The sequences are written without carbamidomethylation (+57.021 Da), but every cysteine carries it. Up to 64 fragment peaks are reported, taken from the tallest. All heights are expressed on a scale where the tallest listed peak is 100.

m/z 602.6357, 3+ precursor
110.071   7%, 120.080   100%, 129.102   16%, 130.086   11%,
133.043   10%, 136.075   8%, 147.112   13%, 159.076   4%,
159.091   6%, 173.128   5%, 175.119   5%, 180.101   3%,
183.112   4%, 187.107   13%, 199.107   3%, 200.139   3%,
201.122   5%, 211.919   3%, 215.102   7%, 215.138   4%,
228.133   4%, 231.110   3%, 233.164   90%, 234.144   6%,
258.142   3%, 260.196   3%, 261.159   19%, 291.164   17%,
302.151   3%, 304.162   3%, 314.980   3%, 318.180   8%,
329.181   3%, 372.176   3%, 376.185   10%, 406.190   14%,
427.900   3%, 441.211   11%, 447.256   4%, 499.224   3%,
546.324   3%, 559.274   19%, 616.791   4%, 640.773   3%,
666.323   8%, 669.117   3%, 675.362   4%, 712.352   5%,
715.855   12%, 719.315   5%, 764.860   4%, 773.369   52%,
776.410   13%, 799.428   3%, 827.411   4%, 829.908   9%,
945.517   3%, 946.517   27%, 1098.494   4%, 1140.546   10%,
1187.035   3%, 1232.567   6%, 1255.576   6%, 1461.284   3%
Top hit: FIDVVDLREPTDDGSK
How sure: 99%
Alternative assignments: -
Elemental formula: C78H124N20O29 | Monoisotopic mass: 1804.8843 Da | Intensity explained: 67% | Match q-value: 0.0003 | Source protein: Rab GDP dissociation inhibitor (LOC116301660, A0A6P8IIN4) | Residues: 380-395 | Residues whose order the peaks leave open: L7-E9, P10-D12
Labelled peaks:
imm. F 120.080
y1-H2O+ 129.102
y1-NH3+ 130.086
y1+ 147.112
int DV-CO 187.107
int PT 199.107
int DV 215.102
a2+ 233.164
y2+ 234.144
b2+ 261.159
y3+ 291.164
b3+ 376.185
y4+ 406.190
y10++ 559.274
y11++ 616.791
y12++ 666.323
y13++ 715.855
y7+ 719.315
y14-NH3++ 764.860
y14++ 773.369
y15++ 829.908
y11+ 1232.567

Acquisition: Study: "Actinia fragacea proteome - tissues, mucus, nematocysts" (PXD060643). The analysed material came from Actinia fragacea. Proteins were subjected to digestion with trypsin. Data were collected on Q Exactive HF.